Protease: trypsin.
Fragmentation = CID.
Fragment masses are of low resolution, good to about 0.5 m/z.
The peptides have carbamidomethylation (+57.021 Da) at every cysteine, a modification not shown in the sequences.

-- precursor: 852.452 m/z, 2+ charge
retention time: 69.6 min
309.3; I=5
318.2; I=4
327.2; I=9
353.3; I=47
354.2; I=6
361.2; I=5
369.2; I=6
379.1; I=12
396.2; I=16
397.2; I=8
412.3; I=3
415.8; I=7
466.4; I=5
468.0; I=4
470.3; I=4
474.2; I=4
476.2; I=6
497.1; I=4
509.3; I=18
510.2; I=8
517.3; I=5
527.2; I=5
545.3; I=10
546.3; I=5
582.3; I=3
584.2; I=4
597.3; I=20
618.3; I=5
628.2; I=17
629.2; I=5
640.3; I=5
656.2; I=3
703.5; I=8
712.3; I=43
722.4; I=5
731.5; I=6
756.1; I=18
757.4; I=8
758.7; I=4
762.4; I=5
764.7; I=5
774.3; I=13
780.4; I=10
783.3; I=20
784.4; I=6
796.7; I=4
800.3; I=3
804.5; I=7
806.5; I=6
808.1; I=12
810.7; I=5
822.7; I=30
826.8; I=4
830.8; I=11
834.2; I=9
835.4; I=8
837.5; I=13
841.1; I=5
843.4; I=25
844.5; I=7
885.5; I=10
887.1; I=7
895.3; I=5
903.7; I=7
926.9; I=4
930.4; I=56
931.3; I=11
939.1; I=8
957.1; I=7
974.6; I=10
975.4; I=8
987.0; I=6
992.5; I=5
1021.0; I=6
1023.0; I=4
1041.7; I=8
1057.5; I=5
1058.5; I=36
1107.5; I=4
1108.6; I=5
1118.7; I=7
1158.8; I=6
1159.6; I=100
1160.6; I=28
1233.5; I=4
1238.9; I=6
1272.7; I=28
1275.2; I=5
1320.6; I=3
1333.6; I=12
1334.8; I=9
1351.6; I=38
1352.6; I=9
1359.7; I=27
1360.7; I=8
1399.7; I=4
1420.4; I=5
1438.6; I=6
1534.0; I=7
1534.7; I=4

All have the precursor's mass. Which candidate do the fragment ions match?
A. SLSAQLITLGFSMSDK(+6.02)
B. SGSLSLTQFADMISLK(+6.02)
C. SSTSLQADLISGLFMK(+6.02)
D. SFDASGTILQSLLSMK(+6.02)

Choice B (SGSLSLTQFADMISLK(+6.02)). Looking at matched b and y ions, we get 0 for A, 18 for B, 4 for C and 4 for D.

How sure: 0.99
Ion assignments: 327.2 [b4-H2O]; 353.3 [y3]; 354.2 [y3+i]; 466.4 [y4]; 517.3 [a6]; 527.2 [b6-H2O]; 545.3 [b6]; 546.3 [b6+i]; 597.3 [y5]; 618.3 [a7]; 628.2 [b7-H2O]; 629.2 [b7-H2O+i]; 712.3 [y6]; 774.3 [b8]; 780.4 [y14(2+)]; 783.3 [y7]; 784.4 [y7+i]; 843.4 [prec-H2O(2+)]; 930.4 [y8]; 931.3 [y8+i]; 992.5 [b10]; 1058.5 [y9]; 1107.5 [b11]; 1159.6 [y10]; 1160.6 [y10+i]; 1272.7 [y11]; 1333.6 [b13-H2O]; 1334.8 [b13-H2O+i]; 1351.6 [b13]; 1352.6 [b13+i]; 1359.7 [y12]; 1360.7 [y12+i]; 1438.6 [b14]; 1534.7 [b15-NH3]